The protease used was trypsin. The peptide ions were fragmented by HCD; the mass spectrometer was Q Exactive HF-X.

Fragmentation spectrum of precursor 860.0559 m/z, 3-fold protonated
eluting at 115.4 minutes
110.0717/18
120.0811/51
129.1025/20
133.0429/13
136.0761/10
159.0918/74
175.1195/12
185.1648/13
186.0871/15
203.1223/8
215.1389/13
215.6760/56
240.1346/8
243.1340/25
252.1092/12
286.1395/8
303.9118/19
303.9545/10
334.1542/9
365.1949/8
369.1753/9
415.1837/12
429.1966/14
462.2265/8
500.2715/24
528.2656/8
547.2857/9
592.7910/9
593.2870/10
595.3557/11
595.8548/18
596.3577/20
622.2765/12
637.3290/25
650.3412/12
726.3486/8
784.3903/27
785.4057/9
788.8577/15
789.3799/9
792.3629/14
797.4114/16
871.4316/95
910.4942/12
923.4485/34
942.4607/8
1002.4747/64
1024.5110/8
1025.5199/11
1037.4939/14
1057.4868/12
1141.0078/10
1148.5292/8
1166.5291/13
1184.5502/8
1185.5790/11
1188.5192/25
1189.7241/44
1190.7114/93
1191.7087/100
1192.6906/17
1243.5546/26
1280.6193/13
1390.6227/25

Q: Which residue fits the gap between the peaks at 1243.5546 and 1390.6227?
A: The step is 147.0681; phenylalanine (F) has residue mass 147.0684 and matches it.

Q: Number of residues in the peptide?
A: Peptide length = 21 residues.

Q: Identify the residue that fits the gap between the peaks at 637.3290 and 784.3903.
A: Gap 147.0613: phenylalanine (F), residue mass 147.0684.

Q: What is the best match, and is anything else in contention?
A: ANLTERQEDGEFWMSFSDFLR [highly likely, 90%]

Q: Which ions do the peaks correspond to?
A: 871.4316 (y7), 159.0918 (Imm-W), 1002.4747 (y8), 120.0811 (Imm-F), 784.3903 (y6), 1243.5546 (b11), 1390.6227 (b12), 1188.5192 (y19-NH3(2+)), 637.3290 (y5), 186.0871 (b2), 788.8577 (b13(2+)), 175.1195 (y1), 1057.4868 (b9), 622.2765 (b11(2+)), 942.4607 (b8)

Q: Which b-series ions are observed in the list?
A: b2, b8, b9, b11, b12 and b13.

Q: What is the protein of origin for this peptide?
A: Calpain-2 catalytic subunit (Capn2, O08529), residues 313 to 333; it is shared, with other genes numbering 1.

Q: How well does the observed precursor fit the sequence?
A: The computed m/z is 860.0604; the error is therefore -5.3 ppm.